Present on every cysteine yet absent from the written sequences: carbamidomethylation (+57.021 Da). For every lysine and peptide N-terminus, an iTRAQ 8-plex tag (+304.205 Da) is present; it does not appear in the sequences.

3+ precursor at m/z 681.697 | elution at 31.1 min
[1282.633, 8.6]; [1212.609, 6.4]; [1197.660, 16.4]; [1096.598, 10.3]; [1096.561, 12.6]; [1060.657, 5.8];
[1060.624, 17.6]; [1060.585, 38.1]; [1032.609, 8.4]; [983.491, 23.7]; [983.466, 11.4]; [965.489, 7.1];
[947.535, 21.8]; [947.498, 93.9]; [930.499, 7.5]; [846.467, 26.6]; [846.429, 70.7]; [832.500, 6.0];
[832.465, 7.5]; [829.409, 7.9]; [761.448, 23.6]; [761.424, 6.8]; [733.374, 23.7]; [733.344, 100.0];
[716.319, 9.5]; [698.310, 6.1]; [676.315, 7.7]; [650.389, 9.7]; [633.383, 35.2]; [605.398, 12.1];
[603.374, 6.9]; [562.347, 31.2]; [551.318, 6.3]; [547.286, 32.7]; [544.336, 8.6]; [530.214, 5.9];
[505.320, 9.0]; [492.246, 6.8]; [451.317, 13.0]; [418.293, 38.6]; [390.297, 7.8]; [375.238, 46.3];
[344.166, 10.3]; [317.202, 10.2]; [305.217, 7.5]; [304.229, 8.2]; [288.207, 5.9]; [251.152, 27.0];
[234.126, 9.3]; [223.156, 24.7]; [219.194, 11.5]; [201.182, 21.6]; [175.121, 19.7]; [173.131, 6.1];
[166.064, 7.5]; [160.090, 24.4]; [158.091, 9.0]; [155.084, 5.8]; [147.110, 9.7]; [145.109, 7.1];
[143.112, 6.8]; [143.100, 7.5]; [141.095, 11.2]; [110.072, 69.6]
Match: LSGAQADLHIGEGDSIR (99%)
Modifications: only the fixed ones; Elemental formula: C79[13C]7H143N26[15N]O30; Calculated monoisotopic mass: 2042.0699 Da; Measured neutral mass: 2042.069 Da
What each peak is: [(733.344, "y7"), (947.498, "b7"), (846.429, "y8"), (110.072, "imm(H)"), (375.238, "y3"), (418.293, "b1"), (1060.585, "b8"), (633.383, "b4"), (547.286, "y5"), (562.347, "b3"), (983.491, "y9"), (761.448, "b5"), (175.121, "y1"), (1197.660, "b9"), (1096.561, "y10"), (716.319, "y7-17"), (158.091, "y1-17"), (505.320, "b2"), (1282.633, "y12"), (544.336, "b3-18"), (829.409, "y8-17"), (390.297, "a1"), (676.315, "y6"), (930.499, "b7-17"), (965.489, "y9-18"), (492.246, "y9^2"), (288.207, "y2")]

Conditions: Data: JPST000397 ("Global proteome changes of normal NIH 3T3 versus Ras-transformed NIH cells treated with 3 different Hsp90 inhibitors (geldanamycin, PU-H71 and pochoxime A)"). This sample is of Mus musculus origin. The sample: material: cultured fibroblast cells; time: 24 h treatment; medium: DMEM with 10% fetal bovine serum; mixed in run: normal NIH-3T3 and Ras-transformed NIH-3T3 cells treated with vehicle (DMSO), geldanamycin, PU-H71 or pochoxime A. Digestion enzyme: trypsin. Acquired on TripleTOF 5600.